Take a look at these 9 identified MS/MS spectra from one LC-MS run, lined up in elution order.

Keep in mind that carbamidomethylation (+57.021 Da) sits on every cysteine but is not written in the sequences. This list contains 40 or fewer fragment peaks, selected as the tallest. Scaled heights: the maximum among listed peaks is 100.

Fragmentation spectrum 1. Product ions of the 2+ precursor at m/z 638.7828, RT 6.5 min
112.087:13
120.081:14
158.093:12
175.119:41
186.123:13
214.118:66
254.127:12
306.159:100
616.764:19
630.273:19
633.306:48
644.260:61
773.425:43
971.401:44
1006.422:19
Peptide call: NREEDTPEMR, fairly high
Theoretical neutral mass: 1275.5514 Da; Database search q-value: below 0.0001; Precursor neutral mass: 1275.551 Da
Annotation:
112.087:13 R-NH3 immonium
120.081:14 ?
158.093:12 y1-NH3
175.119:41 y1
186.123:13 ?
214.118:66 ?
254.127:12 b2-NH3
306.159:100 y2
616.764:19 ?
630.273:19 parent-NH3++
633.306:48 y5
644.260:61 b5
773.425:43 ?
971.401:44 b8
1006.422:19 y8

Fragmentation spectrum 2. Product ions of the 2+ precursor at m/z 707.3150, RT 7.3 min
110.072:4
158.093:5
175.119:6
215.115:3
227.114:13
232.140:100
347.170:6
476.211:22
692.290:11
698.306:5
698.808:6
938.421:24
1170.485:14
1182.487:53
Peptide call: SRESYVTDEDGR, high
Theoretical neutral mass: 1412.6168 Da; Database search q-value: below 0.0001; Precursor neutral mass: 1412.615 Da
Annotation:
110.072:4 ?
158.093:5 y1-NH3
175.119:6 y1
215.115:3 y2-NH3
227.114:13 b2-NH3
232.140:100 y2
347.170:6 y3
476.211:22 y4
692.290:11 y6
698.306:5 parent-H2O++
698.808:6 parent-NH3++
938.421:24 b8
1170.485:14 y10
1182.487:53 b10

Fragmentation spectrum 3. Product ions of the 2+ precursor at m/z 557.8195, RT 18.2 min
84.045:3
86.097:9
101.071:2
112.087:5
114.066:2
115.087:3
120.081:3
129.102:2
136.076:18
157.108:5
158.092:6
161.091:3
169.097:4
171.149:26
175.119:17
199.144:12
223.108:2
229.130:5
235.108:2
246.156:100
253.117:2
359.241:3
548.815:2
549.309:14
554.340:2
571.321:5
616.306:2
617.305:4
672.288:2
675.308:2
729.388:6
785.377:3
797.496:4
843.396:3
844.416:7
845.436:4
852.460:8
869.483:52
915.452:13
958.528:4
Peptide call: RLGVQLSDAR, high
Theoretical neutral mass: 1113.6255 Da; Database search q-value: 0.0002; Precursor neutral mass: 1113.624 Da
Annotation:
84.045:3 Q-NH3 immonium
86.097:9 L/I immonium
101.071:2 Q immonium
112.087:5 R-NH3 immonium
114.066:2 ?
115.087:3 ?
120.081:3 ?
129.102:2 ?
136.076:18 ?
157.108:5 y1-H2O
158.092:6 y1-NH3
161.091:3 ?
169.097:4 ?
171.149:26 ?
175.119:17 y1
199.144:12 ?
223.108:2 ?
229.130:5 y2-NH3
235.108:2 ?
246.156:100 y2
253.117:2 ?
359.241:3 ?
548.815:2 parent-H2O++
549.309:14 parent-NH3++
554.340:2 b5
571.321:5 ?
616.306:2 ?
617.305:4 ?
672.288:2 ?
675.308:2 ?
729.388:6 ?
785.377:3 ?
797.496:4 ?
843.396:3 ?
844.416:7 ?
845.436:4 ?
852.460:8 b8-NH3
869.483:52 b8
915.452:13 ?
958.528:4 y9

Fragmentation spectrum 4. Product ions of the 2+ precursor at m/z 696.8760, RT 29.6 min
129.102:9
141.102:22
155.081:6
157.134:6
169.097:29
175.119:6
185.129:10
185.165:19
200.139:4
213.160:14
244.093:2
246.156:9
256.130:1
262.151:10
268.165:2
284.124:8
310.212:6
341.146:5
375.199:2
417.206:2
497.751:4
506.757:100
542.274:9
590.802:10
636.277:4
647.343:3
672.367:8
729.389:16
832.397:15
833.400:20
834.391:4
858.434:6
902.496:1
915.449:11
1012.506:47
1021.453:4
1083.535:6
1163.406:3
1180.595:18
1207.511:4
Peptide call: VLPAPGEGPSLEAR, high
Theoretical neutral mass: 1391.7409 Da; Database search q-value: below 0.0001; Precursor neutral mass: 1391.737 Da
Annotation:
129.102:9 ?
141.102:22 internal PA-CO
155.081:6 internal PG
157.134:6 ?
169.097:29 internal PA
175.119:6 y1
185.129:10 ?
185.165:19 a2
200.139:4 ?
213.160:14 b2
244.093:2 internal GEG
246.156:9 y2
256.130:1 ?
262.151:10 ?
268.165:2 ?
284.124:8 internal PGE
310.212:6 b3
341.146:5 internal PGEG
375.199:2 y3
417.206:2 ?
497.751:4 y10-H2O++
506.757:100 y10++
542.274:9 y11++
590.802:10 y12++
636.277:4 ?
647.343:3 y13++
672.367:8 y6
729.389:16 y7
832.397:15 ?
833.400:20 ?
834.391:4 ?
858.434:6 y8
902.496:1 ?
915.449:11 y9
1012.506:47 y10
1021.453:4 ?
1083.535:6 y11
1163.406:3 ?
1180.595:18 y12
1207.511:4 ?

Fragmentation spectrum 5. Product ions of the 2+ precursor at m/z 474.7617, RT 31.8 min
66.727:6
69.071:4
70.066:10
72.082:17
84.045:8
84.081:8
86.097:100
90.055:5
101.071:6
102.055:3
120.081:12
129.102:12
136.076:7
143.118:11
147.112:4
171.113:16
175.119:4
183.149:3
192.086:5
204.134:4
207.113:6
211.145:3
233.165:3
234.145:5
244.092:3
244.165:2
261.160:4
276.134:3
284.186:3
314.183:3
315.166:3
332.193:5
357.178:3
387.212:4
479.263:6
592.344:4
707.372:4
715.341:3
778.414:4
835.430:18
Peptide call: IGADLFQGK, high
Theoretical neutral mass: 947.5076 Da; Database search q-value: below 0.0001; Precursor neutral mass: 947.509 Da
Annotation:
66.727:6 ?
69.071:4 ?
70.066:10 ?
72.082:17 ?
84.045:8 Q-NH3 immonium
84.081:8 K-NH3 immonium
86.097:100 L/I immonium
90.055:5 ?
101.071:6 Q immonium
102.055:3 ?
120.081:12 F immonium
129.102:12 y1-H2O
136.076:7 ?
143.118:11 a2
147.112:4 y1
171.113:16 b2
175.119:4 ?
183.149:3 ?
192.086:5 ?
204.134:4 y2
207.113:6 ?
211.145:3 ?
233.165:3 internal LF-CO
234.145:5 ?
244.092:3 internal GAD
244.165:2 ?
261.160:4 internal LF
276.134:3 internal FQ
284.186:3 ?
314.183:3 y3-H2O
315.166:3 y3-NH3
332.193:5 y3
357.178:3 b4
387.212:4 ?
479.263:6 y4
592.344:4 y5
707.372:4 y6
715.341:3 ?
778.414:4 y7
835.430:18 y8

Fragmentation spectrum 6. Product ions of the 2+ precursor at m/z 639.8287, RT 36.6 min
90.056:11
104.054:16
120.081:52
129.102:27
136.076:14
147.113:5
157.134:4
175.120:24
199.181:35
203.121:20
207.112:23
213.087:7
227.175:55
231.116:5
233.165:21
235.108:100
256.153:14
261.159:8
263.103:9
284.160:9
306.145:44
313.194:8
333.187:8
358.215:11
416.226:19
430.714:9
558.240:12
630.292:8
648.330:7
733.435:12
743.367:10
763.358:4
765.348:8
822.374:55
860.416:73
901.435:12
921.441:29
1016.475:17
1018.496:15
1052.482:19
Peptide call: LLMVGGYEPGSR, high
Theoretical neutral mass: 1277.6438 Da; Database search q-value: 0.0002; Precursor neutral mass: 1277.643 Da
Annotation:
90.056:11 ?
104.054:16 M immonium
120.081:52 ?
129.102:27 ?
136.076:14 Y immonium
147.113:5 ?
157.134:4 ?
175.120:24 y1
199.181:35 a2
203.121:20 ?
207.112:23 ?
213.087:7 ?
227.175:55 b2
231.116:5 ?
233.165:21 ?
235.108:100 ?
256.153:14 ?
261.159:8 ?
263.103:9 ?
284.160:9 ?
306.145:44 ?
313.194:8 ?
333.187:8 ?
358.215:11 b3
416.226:19 y4
430.714:9 ?
558.240:12 ?
630.292:8 ?
648.330:7 ?
733.435:12 ?
743.367:10 ?
763.358:4 ?
765.348:8 y7
822.374:55 y8
860.416:73 ?
901.435:12 ?
921.441:29 y9
1016.475:17 ?
1018.496:15 ?
1052.482:19 y10
Looks chimeric with: SFALPDTVDASR (2+), giving b2 235.108, b3 306.145, y3 333.187, y6 648.330, y7 763.358

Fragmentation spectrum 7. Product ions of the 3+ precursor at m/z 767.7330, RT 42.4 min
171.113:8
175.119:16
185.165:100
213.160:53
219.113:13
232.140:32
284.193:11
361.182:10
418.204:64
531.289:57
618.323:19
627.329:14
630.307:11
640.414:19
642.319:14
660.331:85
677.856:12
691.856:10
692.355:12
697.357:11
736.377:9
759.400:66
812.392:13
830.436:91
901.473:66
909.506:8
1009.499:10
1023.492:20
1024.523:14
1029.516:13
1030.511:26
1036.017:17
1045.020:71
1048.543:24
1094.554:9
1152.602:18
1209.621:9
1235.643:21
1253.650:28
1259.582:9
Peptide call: LVATVRPGDDAGTFAAVELGEGR, high
Theoretical neutral mass: 2300.1761 Da; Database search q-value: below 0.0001; Precursor neutral mass: 2300.177 Da
Annotation:
171.113:8 internal VA
175.119:16 y1
185.165:100 a2
213.160:53 b2
219.113:13 internal FA
232.140:32 y2
284.193:11 ?
361.182:10 y3
418.204:64 y4
531.289:57 y5
618.323:19 b13-H2O++
627.329:14 b13++
630.307:11 ?
640.414:19 b6
642.319:14 y6-H2O
660.331:85 y6
677.856:12 ?
691.856:10 b14-H2O++
692.355:12 b14-NH3++
697.357:11 ?
736.377:9 b15++
759.400:66 y7
812.392:13 ?
830.436:91 y8
901.473:66 y9
909.506:8 ?
1009.499:10 y20++
1023.492:20 ?
1024.523:14 ?
1029.516:13 ?
1030.511:26 ?
1036.017:17 y21-H2O++
1045.020:71 y21++
1048.543:24 y10
1094.554:9 y22++
1152.602:18 b12
1209.621:9 ?
1235.643:21 b13-H2O
1253.650:28 b13
1259.582:9 ?

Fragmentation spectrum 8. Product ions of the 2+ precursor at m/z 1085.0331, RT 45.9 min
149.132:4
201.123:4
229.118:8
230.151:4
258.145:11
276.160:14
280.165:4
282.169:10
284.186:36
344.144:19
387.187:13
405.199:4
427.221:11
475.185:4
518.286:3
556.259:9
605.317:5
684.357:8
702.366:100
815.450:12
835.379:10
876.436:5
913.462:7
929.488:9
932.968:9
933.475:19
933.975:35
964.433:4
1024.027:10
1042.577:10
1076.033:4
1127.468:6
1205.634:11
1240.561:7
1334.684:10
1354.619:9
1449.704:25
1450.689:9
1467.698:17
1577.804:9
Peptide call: VEDFTKDEYLNIPSLEEK, high
Theoretical neutral mass: 2168.0525 Da; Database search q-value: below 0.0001; Precursor neutral mass: 2168.052 Da
Annotation:
149.132:4 ?
201.123:4 a2
229.118:8 b2
230.151:4 internal TK
258.145:11 y2-H2O
276.160:14 y2
280.165:4 ?
282.169:10 ?
284.186:36 ?
344.144:19 b3
387.187:13 y3-H2O
405.199:4 y3
427.221:11 internal PSLE
475.185:4 ?
518.286:3 y4
556.259:9 internal PSLEE
605.317:5 y5
684.357:8 y6-H2O
702.366:100 y6
815.450:12 y7
835.379:10 b7
876.436:5 ?
913.462:7 y15++
929.488:9 y8
932.968:9 ?
933.475:19 ?
933.975:35 ?
964.433:4 b8
1024.027:10 ?
1042.577:10 y9
1076.033:4 parent-H2O++
1127.468:6 b9
1205.634:11 y10
1240.561:7 b10
1334.684:10 y11
1354.619:9 b11
1449.704:25 y12
1450.689:9 b12-NH3
1467.698:17 b12
1577.804:9 y13

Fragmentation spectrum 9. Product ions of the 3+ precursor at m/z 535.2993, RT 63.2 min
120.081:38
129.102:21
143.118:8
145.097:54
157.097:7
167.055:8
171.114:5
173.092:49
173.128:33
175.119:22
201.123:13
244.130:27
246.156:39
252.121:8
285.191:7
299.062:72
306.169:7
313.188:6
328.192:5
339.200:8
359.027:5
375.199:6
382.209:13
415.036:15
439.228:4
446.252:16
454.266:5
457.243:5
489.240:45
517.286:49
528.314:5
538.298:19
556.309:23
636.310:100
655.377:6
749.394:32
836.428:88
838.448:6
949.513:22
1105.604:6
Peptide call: TAAVGVGVLSLFNEAR, high
Theoretical neutral mass: 1602.8730 Da; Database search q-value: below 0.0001; Precursor neutral mass: 1602.876 Da
Annotation:
120.081:38 F immonium
129.102:21 internal VG-CO
143.118:8 internal AV-CO
145.097:54 a2
157.097:7 internal VG
167.055:8 ?
171.114:5 internal AV
173.092:49 b2
173.128:33 internal LS-CO
175.119:22 y1
201.123:13 internal LS
244.130:27 b3
246.156:39 y2
252.121:8 ?
285.191:7 ?
299.062:72 ?
306.169:7 ?
313.188:6 internal VGVG
328.192:5 ?
339.200:8 ?
359.027:5 ?
375.199:6 y3
382.209:13 b5-H2O
415.036:15 ?
439.228:4 ?
446.252:16 ?
454.266:5 ?
457.243:5 ?
489.240:45 y4
517.286:49 ?
528.314:5 a7
538.298:19 b7-H2O
556.309:23 b7
636.310:100 y5
655.377:6 b8
749.394:32 y6
836.428:88 y7
838.448:6 ?
949.513:22 y8
1105.604:6 y10

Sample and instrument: Sampled organism(s): Myxococcus xanthus DK 1622. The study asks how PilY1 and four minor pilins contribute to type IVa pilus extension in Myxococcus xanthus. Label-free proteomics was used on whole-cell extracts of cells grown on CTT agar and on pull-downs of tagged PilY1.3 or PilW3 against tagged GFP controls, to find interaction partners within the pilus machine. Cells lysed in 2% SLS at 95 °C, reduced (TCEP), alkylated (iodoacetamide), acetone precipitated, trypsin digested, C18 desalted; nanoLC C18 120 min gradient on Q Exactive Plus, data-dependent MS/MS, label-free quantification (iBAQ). The sample: strain: DK1622 derivative. The proteins had been digested by trypsin.